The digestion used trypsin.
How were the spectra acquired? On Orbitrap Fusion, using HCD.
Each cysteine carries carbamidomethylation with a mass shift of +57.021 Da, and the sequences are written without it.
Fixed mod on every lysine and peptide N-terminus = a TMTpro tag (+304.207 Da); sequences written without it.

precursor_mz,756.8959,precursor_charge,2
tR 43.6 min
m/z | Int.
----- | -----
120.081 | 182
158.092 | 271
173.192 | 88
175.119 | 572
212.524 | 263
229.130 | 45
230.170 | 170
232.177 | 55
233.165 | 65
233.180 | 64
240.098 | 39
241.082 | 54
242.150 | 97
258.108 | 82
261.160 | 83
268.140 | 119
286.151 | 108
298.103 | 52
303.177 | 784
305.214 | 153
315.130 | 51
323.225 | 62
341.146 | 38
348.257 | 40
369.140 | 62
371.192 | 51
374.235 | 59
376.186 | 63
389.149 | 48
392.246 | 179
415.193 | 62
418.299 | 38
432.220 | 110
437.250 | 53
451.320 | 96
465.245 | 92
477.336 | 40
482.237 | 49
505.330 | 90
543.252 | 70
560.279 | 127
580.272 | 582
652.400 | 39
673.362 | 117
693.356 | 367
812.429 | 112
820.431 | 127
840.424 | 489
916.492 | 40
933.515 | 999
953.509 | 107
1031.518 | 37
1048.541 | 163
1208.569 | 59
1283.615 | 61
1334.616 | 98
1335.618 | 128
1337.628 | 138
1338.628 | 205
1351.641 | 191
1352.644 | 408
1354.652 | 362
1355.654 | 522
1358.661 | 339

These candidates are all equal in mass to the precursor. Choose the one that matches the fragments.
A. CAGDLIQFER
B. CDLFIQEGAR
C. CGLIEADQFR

Choice B, CDLFIQEGAR. Totals of matched b and y ions: 3 for A, 13 for B and 3 for C.

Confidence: 99%
Ions assigned:
- y1 +R, 175.119
- y3 +GA, 303.177
- y4 +E, 432.220
- y5 +Q, 560.279
- y6 +I, 673.362
- y7 +F, 820.431
- y8 +L, 933.515
- y9 +D, 1048.541
- b1 +C, 465.245
- b2 +D, 580.272
- b3 +L, 693.356
- b4 +F, 840.424
- b5 +I, 953.509
- y1-NH3, 158.092
- y2-NH3, 229.130
- y3-NH3, 286.151
- y4-NH3, 415.193
- y5-NH3, 543.252
- y8-NH3, 916.492
- y9-NH3, 1031.518
- a1, 437.250
- a4, 812.429
- int(LF-CO), 233.165
- int(QE-H2O), 240.098
- int(IQ), 242.150
- int(QE), 258.108
- int(LF), 261.160
- int(QEG), 315.130
- int(IQE), 371.192
- int(DLF), 376.186
- immonium F, 120.081
- tag ion, 305.214